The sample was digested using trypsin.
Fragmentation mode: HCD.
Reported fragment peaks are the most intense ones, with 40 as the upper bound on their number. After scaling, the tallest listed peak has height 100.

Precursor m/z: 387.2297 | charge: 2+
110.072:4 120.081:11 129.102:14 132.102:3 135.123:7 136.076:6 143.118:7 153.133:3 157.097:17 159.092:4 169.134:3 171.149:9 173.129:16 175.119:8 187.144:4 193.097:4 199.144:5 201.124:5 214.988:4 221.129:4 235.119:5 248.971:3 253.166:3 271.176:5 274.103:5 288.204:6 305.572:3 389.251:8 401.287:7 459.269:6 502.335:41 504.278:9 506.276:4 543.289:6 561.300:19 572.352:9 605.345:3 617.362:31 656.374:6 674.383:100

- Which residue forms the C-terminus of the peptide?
  Leucine or isoleucine, i.e. L/I.

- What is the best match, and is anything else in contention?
  * VGDTLRL | near certain

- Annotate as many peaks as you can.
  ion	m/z
a(2)	129.102
y(1)	132.102
b(2)	157.097
y(2)-NH3	271.176
int(GDT)	274.103
y(2)	288.204
y(3)	401.287
y(4)	502.335
y(5)	617.362
y(6)-H2O	656.374
y(6)	674.383

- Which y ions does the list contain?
  y1, y2, y3, y4, y5 and y6.